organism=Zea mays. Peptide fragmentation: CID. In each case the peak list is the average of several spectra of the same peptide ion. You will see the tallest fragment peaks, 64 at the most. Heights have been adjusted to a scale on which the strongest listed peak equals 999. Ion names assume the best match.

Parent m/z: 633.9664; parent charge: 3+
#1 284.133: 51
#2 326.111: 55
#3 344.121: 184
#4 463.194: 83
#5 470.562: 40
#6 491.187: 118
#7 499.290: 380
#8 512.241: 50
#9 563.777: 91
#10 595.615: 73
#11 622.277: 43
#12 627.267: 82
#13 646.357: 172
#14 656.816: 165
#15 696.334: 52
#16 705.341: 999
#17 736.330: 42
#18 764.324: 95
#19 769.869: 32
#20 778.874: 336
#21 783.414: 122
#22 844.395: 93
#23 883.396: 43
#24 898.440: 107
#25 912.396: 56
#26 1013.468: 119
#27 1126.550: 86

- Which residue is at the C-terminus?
  Arginine [R].

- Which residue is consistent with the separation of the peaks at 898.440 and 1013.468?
  The difference is 115.028, which corresponds to aspartate (D), residue mass 115.027.

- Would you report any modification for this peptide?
  None.

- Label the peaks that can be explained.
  {"internal-PW": 284.133, "b3-H2O": 326.111, "b3": 344.121, "a4": 463.194, "b4": 491.187, "y5": 499.290, "internal-PWLD": 512.241, "y10(2+)": 563.777, "y15(3+)": 595.615, "internal-PWLDD": 627.267, "y6": 646.357, "y11(2+)": 656.816, "y12-H2O(2+)": 696.334, "y12(2+)": 705.341, "internal-PWLDDH": 764.324, "y13-H2O(2+)": 769.869, "y13(2+)": 778.874, "y7": 783.414, "y14(2+)": 844.395, "y8": 898.440, "y9": 1013.468, "y10": 1126.550}

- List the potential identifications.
  1. DPMFPWLDDHFPVAGR (99%)